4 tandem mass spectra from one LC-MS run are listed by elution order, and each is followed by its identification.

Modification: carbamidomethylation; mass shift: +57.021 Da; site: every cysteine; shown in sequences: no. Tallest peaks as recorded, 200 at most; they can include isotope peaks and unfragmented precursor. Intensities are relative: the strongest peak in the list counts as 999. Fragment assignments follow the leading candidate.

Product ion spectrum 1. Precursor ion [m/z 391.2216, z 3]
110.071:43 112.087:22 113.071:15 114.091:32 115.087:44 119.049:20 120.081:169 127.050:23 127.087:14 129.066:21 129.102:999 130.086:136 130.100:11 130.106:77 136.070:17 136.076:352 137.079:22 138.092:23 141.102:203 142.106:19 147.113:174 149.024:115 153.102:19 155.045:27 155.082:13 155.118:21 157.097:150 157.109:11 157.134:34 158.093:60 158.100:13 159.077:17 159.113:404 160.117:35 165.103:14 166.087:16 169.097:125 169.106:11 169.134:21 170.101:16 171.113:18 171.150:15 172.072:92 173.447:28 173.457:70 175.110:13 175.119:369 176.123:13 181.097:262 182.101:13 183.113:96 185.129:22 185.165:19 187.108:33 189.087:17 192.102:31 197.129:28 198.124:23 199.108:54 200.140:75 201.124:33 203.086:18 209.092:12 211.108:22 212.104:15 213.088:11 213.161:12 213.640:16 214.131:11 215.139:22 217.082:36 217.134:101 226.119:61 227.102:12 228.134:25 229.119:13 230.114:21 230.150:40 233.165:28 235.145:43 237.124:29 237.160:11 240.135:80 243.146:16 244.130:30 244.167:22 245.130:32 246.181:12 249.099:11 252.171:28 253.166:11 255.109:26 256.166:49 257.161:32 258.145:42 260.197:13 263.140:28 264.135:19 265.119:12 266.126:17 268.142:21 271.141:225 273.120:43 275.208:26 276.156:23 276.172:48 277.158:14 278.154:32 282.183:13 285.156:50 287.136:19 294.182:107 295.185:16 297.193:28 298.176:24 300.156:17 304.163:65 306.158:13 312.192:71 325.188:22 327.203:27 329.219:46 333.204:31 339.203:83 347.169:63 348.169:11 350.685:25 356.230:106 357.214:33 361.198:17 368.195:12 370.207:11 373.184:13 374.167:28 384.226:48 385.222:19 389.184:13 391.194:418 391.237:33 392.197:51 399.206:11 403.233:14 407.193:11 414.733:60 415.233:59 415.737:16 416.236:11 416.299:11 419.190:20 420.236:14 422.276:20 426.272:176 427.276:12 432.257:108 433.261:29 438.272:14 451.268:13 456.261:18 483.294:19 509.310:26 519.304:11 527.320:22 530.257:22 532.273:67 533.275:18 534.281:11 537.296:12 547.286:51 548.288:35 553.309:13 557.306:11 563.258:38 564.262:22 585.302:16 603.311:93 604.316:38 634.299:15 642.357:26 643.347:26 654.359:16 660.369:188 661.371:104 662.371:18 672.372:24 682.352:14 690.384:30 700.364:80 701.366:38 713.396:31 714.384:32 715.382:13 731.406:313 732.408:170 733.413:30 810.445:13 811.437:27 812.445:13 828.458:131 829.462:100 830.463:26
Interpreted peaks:
ion	m/z
Imm-R-NH3	112.087
a2	129.102
y1-NH3	130.086
a2 isotope	130.106
y1	147.113
b2	157.097
b3-H2O	226.119
b3	244.130
y2-H2O	258.145
y2	276.156
int. PAL	282.183
int. ALD	300.156
b4-H2O	325.188
int. LDR	385.222
y7++	414.733
y7++ isotope	415.233
y7++ 2nd isotope	415.737
y7++ 3rd isotope	416.236
y3	432.257
y3 isotope	433.261
int. ALDR	456.261
y4-NH3	530.257
y4	547.286
y4 isotope	548.288
int. PALDR	553.309
y5-H2O	642.357
y5-NH3	643.347
y5	660.369
y5 isotope	661.371
y5 2nd isotope	662.371
int. PALDRE	682.352
y6-H2O	713.396
y6-NH3	714.384
y6-NH3 isotope	715.382
y6	731.406
y6 isotope	732.408
y6 2nd isotope	733.413
y7-H2O	810.445
y7-NH3	811.437
y7-NH3 isotope	812.445
y7	828.458
y7 isotope	829.462
y7 2nd isotope	830.463
Assignment: GVSVPALDREK with an M+1 precursor
Certainty: 0.99
Calculated monoisotopic mass: 1169.6404 Da
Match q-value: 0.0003
Source protein: V-type ATP synthase alpha chain (ntpA, D5RFM7)
Location: 105-115
Protein's organism: Fusobacterium nucleatum
Neutral mass: 1170.643 Da (M+1 peak)

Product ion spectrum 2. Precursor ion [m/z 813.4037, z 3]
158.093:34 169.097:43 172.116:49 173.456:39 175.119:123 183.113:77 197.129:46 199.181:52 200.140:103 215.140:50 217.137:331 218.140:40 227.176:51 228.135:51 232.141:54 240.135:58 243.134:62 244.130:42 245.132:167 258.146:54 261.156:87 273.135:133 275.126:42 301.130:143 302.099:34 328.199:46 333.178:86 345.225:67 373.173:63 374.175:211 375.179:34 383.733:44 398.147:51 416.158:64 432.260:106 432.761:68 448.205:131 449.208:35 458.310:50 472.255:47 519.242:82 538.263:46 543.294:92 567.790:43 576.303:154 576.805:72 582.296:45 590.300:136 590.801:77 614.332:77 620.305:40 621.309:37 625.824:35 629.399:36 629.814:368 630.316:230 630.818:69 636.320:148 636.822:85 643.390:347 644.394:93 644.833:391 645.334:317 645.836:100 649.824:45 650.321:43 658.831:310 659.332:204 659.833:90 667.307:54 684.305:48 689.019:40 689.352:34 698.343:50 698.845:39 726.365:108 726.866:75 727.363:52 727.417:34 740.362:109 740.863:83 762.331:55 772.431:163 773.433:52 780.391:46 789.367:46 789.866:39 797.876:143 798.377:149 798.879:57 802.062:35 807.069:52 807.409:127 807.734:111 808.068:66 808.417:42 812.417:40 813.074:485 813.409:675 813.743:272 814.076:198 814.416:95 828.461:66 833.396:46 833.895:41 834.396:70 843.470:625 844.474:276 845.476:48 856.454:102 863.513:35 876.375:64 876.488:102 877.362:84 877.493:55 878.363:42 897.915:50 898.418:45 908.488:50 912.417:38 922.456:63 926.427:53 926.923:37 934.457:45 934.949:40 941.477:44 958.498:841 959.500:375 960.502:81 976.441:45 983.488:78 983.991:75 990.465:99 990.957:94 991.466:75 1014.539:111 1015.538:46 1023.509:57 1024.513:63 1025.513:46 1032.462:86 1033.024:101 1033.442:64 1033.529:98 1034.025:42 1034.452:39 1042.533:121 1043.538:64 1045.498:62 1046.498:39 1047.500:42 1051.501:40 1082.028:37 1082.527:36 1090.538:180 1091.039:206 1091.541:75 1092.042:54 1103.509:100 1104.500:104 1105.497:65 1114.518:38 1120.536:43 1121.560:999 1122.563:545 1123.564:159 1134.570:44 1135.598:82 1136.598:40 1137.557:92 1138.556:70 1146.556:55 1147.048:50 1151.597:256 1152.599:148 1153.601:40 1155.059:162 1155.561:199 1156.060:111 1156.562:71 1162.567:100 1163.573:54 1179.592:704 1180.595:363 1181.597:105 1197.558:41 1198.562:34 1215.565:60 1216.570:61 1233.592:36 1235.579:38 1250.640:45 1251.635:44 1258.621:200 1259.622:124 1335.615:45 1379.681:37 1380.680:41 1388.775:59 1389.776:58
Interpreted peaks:
ion	m/z
y1-NH3	158.093
y1	175.119
int. IL-CO	199.181
int. IL	227.176
y2	232.141
b2-H2O	240.135
b2	258.146
int. HY-CO	273.135
int. HH	275.126
int. HY	301.130
y3-NH3	328.199
y3	345.225
b3	373.173
int. HYD	416.158
y4	458.310
b9++	590.300
b9++ isotope	590.801
y11++	629.814
y11++ isotope	630.316
y11++ 2nd isotope	630.818
y6	643.390
y6 isotope	644.394
b10-H2O++	649.824
b10-H2O++ isotope	650.321
b10++	658.831
b10++ isotope	659.332
b10++ 2nd isotope	659.833
y17+++	689.019
y17+++ isotope	689.352
y12++	698.343
y12++ isotope	698.845
y18+++	727.363
b6	727.417
b11++	740.362
b11++ isotope	740.863
y7	772.431
y7 isotope	773.433
b12-NH3++	789.367
b12-NH3++ isotope	789.866
b12++	797.876
b12++ isotope	798.377
b12++ 2nd isotope	798.879
precursor-H2O+++	807.069
precursor-H2O+++ isotope	807.409
precursor+++	813.074
precursor+++ isotope	813.409
precursor+++ 2nd isotope	813.743
precursor+++ 3rd isotope	814.076
a7	828.461
b13++	833.396
b13++ isotope	833.895
b13++ 2nd isotope	834.396
y8	843.470
y8 isotope	844.474
y8 2nd isotope	845.476
b7	856.454
b14++	897.915
b14++ isotope	898.418
b15++	926.427
b15++ isotope	926.923
y9-NH3	941.477
y9	958.498
y9 isotope	959.500
y9 2nd isotope	960.502
y16++	983.488
y16++ isotope	983.991
b16++	990.465
a8	1014.539
a8 isotope	1015.538
y17++	1033.024
y17++ isotope	1033.529
y17++ 2nd isotope	1034.025
b8	1042.533
b8 isotope	1043.538
y18-NH3++	1082.028
y18-NH3++ isotope	1082.527
y18++	1090.538
y18++ isotope	1091.039
y18++ 2nd isotope	1091.541
y18++ 3rd isotope	1092.042
y10	1121.560
y10 isotope	1122.563
y10 2nd isotope	1123.564
y19-NH3++	1146.556
y19-NH3++ isotope	1147.048
a9	1151.597
a9 isotope	1152.599
a9 2nd isotope	1153.601
y19++	1155.059
y19++ isotope	1155.561
y19++ 2nd isotope	1156.060
y19++ 3rd isotope	1156.562
b9-NH3	1162.567
b9-NH3 isotope	1163.573
b9	1179.592
b9 isotope	1180.595
b9 2nd isotope	1181.597
y11	1258.621
y11 isotope	1259.622
Assignment: KEDVVREWHHYDAEGQILGR with an M+1 precursor
Certainty: 0.99
Calculated monoisotopic mass: 2436.1935 Da
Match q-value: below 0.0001
Source protein: Large ribosomal subunit protein uL13 (rplM, D5R9X0)
Location: 10-29
Protein's organism: Fusobacterium nucleatum
Neutral mass: 2437.189 Da (M+1 peak)

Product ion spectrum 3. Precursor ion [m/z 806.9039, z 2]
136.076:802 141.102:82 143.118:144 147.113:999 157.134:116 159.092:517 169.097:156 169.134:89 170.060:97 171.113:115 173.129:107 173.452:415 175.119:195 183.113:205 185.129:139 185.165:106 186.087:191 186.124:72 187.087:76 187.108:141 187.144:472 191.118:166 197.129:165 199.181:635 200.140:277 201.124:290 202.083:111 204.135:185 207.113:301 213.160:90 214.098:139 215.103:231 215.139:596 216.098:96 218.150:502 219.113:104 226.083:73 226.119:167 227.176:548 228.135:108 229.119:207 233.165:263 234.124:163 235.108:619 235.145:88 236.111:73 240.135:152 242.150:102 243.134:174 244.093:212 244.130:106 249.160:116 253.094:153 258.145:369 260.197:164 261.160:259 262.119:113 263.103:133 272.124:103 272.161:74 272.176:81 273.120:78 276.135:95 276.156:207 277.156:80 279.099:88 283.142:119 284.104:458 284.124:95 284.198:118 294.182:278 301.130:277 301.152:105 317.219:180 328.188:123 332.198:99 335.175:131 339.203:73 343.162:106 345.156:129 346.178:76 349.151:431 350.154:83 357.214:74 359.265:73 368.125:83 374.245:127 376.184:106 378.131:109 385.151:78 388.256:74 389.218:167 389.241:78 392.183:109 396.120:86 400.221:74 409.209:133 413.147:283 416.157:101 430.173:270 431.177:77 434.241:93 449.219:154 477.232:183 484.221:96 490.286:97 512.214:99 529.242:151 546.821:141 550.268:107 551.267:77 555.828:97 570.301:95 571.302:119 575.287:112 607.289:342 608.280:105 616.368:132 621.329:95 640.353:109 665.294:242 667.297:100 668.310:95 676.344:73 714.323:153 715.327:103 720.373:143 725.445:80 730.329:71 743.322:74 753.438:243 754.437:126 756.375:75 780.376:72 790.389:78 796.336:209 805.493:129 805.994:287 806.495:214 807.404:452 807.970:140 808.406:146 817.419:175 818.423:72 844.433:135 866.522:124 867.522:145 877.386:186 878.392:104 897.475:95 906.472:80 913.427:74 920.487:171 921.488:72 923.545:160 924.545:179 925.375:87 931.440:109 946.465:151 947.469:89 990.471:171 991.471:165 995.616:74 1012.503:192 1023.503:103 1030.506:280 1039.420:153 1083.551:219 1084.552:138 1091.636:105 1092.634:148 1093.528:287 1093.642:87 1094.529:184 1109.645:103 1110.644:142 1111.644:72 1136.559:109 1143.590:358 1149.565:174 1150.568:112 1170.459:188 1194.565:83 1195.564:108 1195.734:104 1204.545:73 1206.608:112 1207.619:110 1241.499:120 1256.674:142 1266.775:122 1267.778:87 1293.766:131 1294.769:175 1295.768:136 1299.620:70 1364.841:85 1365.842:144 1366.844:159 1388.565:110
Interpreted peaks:
ion	m/z
Imm-Y	136.076
y1	147.113
a2	207.113
b2	235.108
b2 isotope	236.111
y2-H2O	258.145
y2	276.156
y2 isotope	277.156
int. IMT	346.178
b3	349.151
b3 isotope	350.154
y3	389.241
int. DYI	392.183
int. HDY	416.157
y4	490.286
y9++	575.287
y5	621.329
b6	714.323
b6 isotope	715.327
b7	877.386
b7 isotope	878.392
y7	897.475
b8	990.471
b8 isotope	991.471
y8	1012.503
y9	1149.565
y9 isotope	1150.568
b10-H2O	1204.545
Assignment: YANIHDYIMTLEK with an M+2 precursor
Certainty: 0.95
Calculated monoisotopic mass: 1609.7810 Da
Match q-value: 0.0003
Source protein: ABC transporter, ATP-binding protein (HMPREF0397_0955, D5RCM0)
Location: 442-454
Protein's organism: Fusobacterium nucleatum
Neutral mass: 1611.793 Da (M+2 peak)
Another precursor seems to contribute: WNEVYISLGTNMGK [z=2] - y2 204.135, b2 301.130, y3 335.175, b3 430.173, y4 449.219, b4 529.242, y5 550.268, y6 607.289, y7 720.373, y8 807.404, y9 920.487, y10 1083.551

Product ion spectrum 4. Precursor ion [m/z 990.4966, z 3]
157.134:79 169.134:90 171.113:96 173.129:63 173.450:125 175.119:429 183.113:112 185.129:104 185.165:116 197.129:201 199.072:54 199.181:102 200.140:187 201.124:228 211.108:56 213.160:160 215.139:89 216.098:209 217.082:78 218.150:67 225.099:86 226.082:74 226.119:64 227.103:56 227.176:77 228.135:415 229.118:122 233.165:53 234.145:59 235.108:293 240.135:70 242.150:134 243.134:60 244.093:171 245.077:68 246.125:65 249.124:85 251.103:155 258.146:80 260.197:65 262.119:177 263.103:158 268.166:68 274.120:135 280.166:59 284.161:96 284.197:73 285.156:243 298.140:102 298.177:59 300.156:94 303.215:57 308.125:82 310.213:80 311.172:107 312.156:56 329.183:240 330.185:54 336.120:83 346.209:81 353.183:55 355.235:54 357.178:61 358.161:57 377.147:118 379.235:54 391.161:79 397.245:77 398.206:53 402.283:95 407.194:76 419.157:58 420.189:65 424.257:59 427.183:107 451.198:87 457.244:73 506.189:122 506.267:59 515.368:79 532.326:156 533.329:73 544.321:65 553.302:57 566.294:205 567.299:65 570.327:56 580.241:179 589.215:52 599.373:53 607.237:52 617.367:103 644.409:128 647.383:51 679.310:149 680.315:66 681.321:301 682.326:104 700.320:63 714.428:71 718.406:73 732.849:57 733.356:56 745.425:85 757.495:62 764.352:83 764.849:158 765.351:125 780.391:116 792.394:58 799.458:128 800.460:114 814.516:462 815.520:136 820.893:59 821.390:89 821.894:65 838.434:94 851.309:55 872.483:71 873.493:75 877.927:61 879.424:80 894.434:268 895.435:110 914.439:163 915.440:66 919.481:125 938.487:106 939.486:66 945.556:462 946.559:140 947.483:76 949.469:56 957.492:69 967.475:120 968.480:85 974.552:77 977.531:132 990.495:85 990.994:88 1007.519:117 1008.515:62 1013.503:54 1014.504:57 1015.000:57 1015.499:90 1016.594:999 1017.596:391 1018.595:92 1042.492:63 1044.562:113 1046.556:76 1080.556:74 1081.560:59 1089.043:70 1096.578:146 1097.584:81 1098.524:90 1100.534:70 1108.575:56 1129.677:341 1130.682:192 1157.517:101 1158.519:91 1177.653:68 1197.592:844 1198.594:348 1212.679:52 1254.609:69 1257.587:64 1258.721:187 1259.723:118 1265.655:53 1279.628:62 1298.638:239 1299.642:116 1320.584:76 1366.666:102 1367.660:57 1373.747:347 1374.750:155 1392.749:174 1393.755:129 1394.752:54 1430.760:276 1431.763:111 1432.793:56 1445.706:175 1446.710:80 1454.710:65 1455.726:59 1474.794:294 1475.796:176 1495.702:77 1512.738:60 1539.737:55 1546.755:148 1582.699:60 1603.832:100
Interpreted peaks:
ion	m/z
y2-H2O	200.140
y2-NH3	201.124
y2	218.150
b3	242.150
b4-H2O	311.172
b4	329.183
b4 isotope	330.185
y3	346.209
b5	457.244
b6-NH3	553.302
y5	566.294
y5 isotope	567.299
b6	570.327
y6	681.321
y6 isotope	682.326
y7	780.391
y8	894.434
y8 isotope	895.435
precursor+++	990.495
y9	1007.519
y9 isotope	1008.515
y21++	1100.534
y10	1108.575
y12	1279.628
y13	1366.666
y13 isotope	1367.660
b15	1474.794
b15 isotope	1475.796
y14	1495.702
b16	1603.832
Assignment: GAISQISLTAGTFNIESGNTINVN(+0.98)GYQAK
Certainty: 0.90
Calculated monoisotopic mass: 2968.4778 Da
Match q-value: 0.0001
Source protein: Outer membrane autotransporter barrel domain protein (HMPREF0397_1639, D5REK4)
Location: 319-347
Protein's organism: Fusobacterium nucleatum
Neutral mass: 2968.468 Da

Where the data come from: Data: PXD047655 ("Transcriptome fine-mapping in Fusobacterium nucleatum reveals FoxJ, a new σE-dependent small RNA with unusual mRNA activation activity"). The sample analysed here came from Fusobacterium nucleatum subsp. nucleatum ATCC 23726. Protease used: trypsin. The instrument was Orbitrap Fusion, and the fragmentation method was HCD.